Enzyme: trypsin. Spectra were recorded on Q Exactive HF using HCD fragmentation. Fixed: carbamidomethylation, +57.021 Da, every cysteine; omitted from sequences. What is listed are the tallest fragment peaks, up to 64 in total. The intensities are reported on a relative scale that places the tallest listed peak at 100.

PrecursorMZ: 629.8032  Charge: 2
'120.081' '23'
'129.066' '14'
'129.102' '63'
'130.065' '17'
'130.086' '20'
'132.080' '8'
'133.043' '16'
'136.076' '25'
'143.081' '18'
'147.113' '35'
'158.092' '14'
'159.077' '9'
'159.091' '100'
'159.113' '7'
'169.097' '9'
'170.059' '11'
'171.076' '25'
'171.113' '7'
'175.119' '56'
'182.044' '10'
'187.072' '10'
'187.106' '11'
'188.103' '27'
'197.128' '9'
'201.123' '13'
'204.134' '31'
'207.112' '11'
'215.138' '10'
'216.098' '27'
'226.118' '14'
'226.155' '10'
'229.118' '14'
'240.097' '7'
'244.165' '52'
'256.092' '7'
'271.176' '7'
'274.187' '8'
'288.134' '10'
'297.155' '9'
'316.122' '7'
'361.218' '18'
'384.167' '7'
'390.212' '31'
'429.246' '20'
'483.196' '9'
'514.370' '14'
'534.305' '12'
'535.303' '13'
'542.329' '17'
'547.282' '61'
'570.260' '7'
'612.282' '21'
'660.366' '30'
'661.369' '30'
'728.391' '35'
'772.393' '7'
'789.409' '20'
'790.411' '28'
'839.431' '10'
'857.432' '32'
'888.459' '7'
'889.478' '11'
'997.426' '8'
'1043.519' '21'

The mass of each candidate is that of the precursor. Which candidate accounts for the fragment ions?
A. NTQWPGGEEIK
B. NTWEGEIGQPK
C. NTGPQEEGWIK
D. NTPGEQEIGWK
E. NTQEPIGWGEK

B, that is, NTWEGEIGQPK.

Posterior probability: 99%
Peak assignments: imm(W) (159.091) | y1-18 (129.102) | y2 (244.165) | y7 (728.391) | y1 (147.113) | y8 (857.432) | a2 (188.103) | b2 (216.098) | y9 (1043.519) | y1-17 (130.086) | y4 (429.246) | y5 (542.329) | y8-18 (839.431) | y2-18 (226.155) | b9-18 (997.426) | b3-18 (384.167)
Probable co-eluting peptide: KFSNQETCVEIGESVR [z=3] - y1 (175.119) | y2 (274.187) | y3 (361.218) | y5 (547.282) | y6 (660.366) | y7 (789.409)